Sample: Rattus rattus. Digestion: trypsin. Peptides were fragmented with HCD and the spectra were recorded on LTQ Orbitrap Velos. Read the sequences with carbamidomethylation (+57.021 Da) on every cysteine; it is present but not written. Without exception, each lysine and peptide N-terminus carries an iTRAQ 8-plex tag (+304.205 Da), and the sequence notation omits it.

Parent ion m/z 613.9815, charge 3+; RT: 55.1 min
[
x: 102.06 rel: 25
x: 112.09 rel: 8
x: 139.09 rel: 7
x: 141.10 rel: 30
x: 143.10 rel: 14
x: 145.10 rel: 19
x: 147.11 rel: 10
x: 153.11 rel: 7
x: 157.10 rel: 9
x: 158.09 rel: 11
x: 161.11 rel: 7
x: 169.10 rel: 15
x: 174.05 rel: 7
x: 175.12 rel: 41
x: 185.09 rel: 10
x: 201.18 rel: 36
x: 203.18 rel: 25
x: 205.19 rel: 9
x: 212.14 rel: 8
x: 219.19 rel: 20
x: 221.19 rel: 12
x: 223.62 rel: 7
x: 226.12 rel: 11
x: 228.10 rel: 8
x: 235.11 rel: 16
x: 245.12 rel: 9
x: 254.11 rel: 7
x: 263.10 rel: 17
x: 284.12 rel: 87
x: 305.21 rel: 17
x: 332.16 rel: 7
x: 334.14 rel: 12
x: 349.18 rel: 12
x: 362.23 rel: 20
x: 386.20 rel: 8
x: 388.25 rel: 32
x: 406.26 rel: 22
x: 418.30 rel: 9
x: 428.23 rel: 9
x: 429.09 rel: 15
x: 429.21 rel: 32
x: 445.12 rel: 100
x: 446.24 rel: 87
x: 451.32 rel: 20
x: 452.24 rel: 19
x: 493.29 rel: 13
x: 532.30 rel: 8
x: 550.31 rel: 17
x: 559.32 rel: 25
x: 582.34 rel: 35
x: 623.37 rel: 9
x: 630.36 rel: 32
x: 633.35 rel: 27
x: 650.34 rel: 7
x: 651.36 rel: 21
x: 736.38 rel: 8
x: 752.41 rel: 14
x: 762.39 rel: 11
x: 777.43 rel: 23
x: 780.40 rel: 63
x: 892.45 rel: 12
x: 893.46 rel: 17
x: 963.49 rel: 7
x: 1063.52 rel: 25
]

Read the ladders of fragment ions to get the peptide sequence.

The precursor appears at m/z 613.9815 with charge 3+; its neutral mass is 1838.923 Da.

y series (read from the C-terminus; start 19.018, water plus a proton):
y1 175.12: +156.10 = R
y3 349.18: +174.06 = perhaps S + S
y4 446.24: +97.06 = P
y5 559.32: +113.08 = L/I
y6 630.36: +71.04 = A
y7 777.43: +147.07 = F
y8 892.45: +115.02 = D
y9 963.49: +71.04 = A
MH+ minus the last y ion: 876.44 = a stretch that the mass alone does not identify

The b ions, taken from the N-terminus, build up from a proton (1.007):
b1 406.26: +405.25 = T with the terminal +304.21
b2 493.29: +87.03 = S
b3 550.31: +57.02 = G
b4 651.36: +101.05 = T
b5 780.40: +129.04 = E
b 1063.52: +283.12 = perhaps P + W (order unknown)

Across the two ladders, b 780.40 to the complement of y 963.49: 97.05 = P

From these steps alone: TSGTEPADFALP<gap 174.06>R. Any L could be I.

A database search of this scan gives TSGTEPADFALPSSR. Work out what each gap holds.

SS accounts for the 174.06 gap (calc. 174.064).
Calculated mass 1838.932 Da; observed 1838.923 Da.

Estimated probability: 0.99
Peak labels: internal PAD 284.12 | y4 446.24 | b5 780.40 | y1 175.12 | y6 630.36 | y4-NH3 429.21 | internal PA-CO 141.10 | b4-H2O 633.35 | b8 1063.52 | y5 559.32 | imm(E) 102.06 | y7 777.43 | b1 406.26 | b4 651.36 | tag ion 305.21 | b3 550.31 | internal DF 263.10 | internal DF-CO 235.11 | internal PA 169.10 | a5 752.41 | b2 493.29 | y8 892.45 | internal ADF 334.14 | y3 349.18 | b5-H2O 762.39 | y1-NH3 158.09 | internal PS 185.09 | y4-H2O 428.23 | a4 623.37 | y2-NH3 245.12 | internal PS-CO 157.10 | b3-H2O 532.30 | imm(R-NH3) 112.09 | y4++ 223.62 | y9 963.49 | y3-NH3 332.16